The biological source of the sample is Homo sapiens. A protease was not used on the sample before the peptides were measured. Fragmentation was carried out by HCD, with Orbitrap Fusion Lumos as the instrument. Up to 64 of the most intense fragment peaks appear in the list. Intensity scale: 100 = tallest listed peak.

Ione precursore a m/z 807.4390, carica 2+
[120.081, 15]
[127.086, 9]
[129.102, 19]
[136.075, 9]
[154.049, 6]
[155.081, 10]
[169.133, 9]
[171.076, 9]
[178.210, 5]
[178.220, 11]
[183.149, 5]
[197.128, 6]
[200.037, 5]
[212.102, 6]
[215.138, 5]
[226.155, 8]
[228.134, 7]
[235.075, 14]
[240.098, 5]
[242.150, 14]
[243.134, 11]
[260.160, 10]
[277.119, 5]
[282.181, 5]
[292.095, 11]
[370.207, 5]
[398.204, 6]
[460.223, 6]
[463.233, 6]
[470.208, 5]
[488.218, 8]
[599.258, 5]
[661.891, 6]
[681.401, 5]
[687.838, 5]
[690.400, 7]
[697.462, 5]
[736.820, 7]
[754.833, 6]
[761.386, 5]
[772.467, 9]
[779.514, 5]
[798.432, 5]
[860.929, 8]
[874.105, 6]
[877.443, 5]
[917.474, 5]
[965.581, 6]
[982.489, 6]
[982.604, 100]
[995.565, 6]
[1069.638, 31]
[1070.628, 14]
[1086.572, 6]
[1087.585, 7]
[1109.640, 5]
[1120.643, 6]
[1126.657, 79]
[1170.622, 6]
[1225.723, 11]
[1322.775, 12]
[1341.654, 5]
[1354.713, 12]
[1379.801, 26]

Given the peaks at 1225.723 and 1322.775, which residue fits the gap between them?
The residue matching the gap of 97.052 is proline (P), residue mass 97.053.

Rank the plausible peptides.
SM(+15.99)GPVGSPLSRIGVQL
Probability correct: 0.99
Lower-ranked matches: none in contention

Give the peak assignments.
m/z 982.60: y9
m/z 1126.66: y11
m/z 1069.64: y10
m/z 1379.80: y14
m/z 235.08: b2
m/z 242.15: y2-H2O
m/z 1322.78: y13
m/z 1354.71: b14
m/z 243.13: y2-NH3
m/z 1225.72: y12
m/z 292.10: b3
m/z 260.16: y2
m/z 155.08: int(GP)
m/z 127.09: int(GP-CO)
m/z 171.08: b2-CH4SO
m/z 169.13: int(PV-CO)
m/z 772.47: y7
m/z 488.22: b5
m/z 690.40: y14^2
m/z 228.13: int(VQ)
m/z 197.13: int(PV)
m/z 661.89: y13^2
m/z 460.22: a5
m/z 965.58: y9-NH3
m/z 798.43: precursor-H2O^2
m/z 681.40: y14-H2O^2
m/z 1109.64: y11-NH3
m/z 470.21: b5-H2O